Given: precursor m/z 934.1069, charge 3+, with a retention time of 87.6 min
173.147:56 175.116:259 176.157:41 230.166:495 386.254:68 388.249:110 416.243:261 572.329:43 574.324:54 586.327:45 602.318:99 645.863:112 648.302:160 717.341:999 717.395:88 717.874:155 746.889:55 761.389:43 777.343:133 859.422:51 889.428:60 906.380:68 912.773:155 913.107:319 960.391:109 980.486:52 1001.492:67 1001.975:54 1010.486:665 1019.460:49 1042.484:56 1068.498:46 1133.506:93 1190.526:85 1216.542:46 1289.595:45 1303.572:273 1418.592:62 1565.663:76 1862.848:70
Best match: [+229.1629]-WWDPK[+229.1629]FDSM[+15.9949]NLEEAC[+57.0215]LER
Assignment confidence: near certain
Mods: a TMT 6/10/11-plex tag on the N-terminus, a TMT 6/10/11-plex tag on K5, oxidation on M9 and carbamidomethylation on C15; Calculated monoisotopic mass: 2799.3402 Da; Matched intensity: 78%; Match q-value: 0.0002; Species: Mus musculus; Measured neutral mass: 2799.299 Da; Order not fixed by the main ion series: P4-K5, F6-M9, A14-E17
Identified fragments:
173.147 56 ?
175.116 259 y1
176.157 41 ?
230.166 495 whole tag
386.254 68 ?
388.249 110 a1
416.243 261 b1
572.329 43 ?
574.324 54 a2
586.327 45 b5^2
602.318 99 b2
645.863 112 ?
648.302 160 y5
717.341 999 b3
717.395 88 ?
717.874 155 ?
746.889 55 ?
761.389 43 ?
777.343 133 y6
859.422 51 ?
889.428 60 ?
906.380 68 y7
912.773 155 precursor-CH4SO^3
913.107 319 precursor-CH4SO^3 M+1
960.391 109 ?
980.486 52 ?
1001.492 67 ?
1001.975 54 ?
1010.486 665 y15-CH4SO^2
1019.460 49 y8
1042.484 56 y15^2
1068.498 46 b13-NH3^2
1133.506 93 y9
1190.526 85 ?
1216.542 46 y10-CH4SO
1289.595 45 ?
1303.572 273 y11-CH4SO
1418.592 62 y12-CH4SO
1565.663 76 y13-CH4SO
1862.848 70 ?

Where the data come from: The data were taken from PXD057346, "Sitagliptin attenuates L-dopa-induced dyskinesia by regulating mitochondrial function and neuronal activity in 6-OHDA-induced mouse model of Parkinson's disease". This one is from Mus musculus. Recorded for this sample: run type: fraction series; material: striatum; mixed conditions: vehicle + L-dopa and sitagliptin + L-dopa; fraction: fraction 03. Cleaved with trypsin. MS/MS on Orbitrap Exploris 240, fragmentation by HCD.